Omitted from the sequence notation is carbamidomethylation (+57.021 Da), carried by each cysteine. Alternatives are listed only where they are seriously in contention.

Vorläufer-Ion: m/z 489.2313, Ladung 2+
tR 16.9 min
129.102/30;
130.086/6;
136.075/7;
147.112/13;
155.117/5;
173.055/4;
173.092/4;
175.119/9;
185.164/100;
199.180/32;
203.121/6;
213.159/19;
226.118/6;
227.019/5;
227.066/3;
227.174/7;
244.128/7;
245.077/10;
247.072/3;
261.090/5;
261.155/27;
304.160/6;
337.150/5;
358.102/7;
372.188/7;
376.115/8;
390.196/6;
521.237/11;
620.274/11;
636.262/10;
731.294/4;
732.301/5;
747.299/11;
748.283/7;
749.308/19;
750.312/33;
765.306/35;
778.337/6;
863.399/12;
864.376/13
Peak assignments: {"y1+ +K": 147.112, "y2+ +N": 261.155, "y3+ +E": 390.196, "y4+ +M": 521.237, "y5+ +D": 636.262, "y6+ +E": 765.306, "y7+ +V": 864.376, "b2+ +LV": 213.159, "y1-H2O+": 129.102, "y1-NH3+": 130.086, "y2-NH3+": 244.128, "y3-H2O+": 372.188, "y6-H2O+": 747.299, "y6-NH3+": 748.283, "a2+": 185.164, "internal ED-H2O": 227.066, "internal ED": 245.077, "internal DM": 247.072, "internal ME": 261.090, "internal EDM": 376.115}
Hits: {"LVEDMENK": "90%"}
Formula: C40H68N10O16S
Error: -5.6 ppm
Bonds covered: 7 of 7
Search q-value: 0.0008
Organism: Homo sapiens

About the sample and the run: Sample organism: Homo sapiens. The sample: strain: HepG2-NTCP-K7; material: cell extract; time: 5 min; extract: streptavidin bead pull-down, urea elution. Digestion enzyme: trypsin. The instrument was Orbitrap Exploris 480, and the fragmentation method was HCD.